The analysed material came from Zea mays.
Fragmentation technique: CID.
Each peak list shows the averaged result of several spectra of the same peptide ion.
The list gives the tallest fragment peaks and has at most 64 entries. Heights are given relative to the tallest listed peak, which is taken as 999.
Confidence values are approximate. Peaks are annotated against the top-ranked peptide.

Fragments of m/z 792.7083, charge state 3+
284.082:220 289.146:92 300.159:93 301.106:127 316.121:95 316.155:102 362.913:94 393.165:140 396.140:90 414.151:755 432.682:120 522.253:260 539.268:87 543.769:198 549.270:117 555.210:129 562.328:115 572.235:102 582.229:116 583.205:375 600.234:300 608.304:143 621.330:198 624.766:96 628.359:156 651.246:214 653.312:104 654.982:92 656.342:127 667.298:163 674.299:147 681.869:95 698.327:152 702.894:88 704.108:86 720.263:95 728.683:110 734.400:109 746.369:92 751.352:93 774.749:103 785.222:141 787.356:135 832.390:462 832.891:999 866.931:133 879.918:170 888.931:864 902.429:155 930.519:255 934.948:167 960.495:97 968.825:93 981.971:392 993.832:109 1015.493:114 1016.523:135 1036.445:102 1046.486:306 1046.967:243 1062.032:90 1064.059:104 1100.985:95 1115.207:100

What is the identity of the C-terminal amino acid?
Arginine, written R.

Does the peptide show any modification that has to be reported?
Yes. Reportable: acetylation on the N-terminus and deamidation on N7.

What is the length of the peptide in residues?
21 residues.

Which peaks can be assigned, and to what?
888.931 [y16 2+] | 414.151 [b4] | 832.390 [y15 2+] | 981.971 [y17 2+] | 583.205 [b5-NH3] | 1046.486 [y18 2+] | 600.234 [b5] | 543.769 [y10 2+] | 879.918 [y16-H2O 2+] | 902.429 [y8] | 674.299 [y6] | 608.304 [y11 2+] | 301.106 [internal GNE] | 656.342 [y12-NH3 2+] | 582.229 [b5-H2O] | 1015.493 [y9] | 572.235 [a5] | 316.121 [internal EW] | 746.369 [y13 2+] | 396.140 [b4-H2O]

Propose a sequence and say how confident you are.
[Acetyl]-AGNEWIN[Deamidated]GYLEAILDSHTSSR
Conf.: 99%
Close rivals: n/a

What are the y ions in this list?
y6, y8, y9, y10, y11, y13, y15, y16, y17 and y18.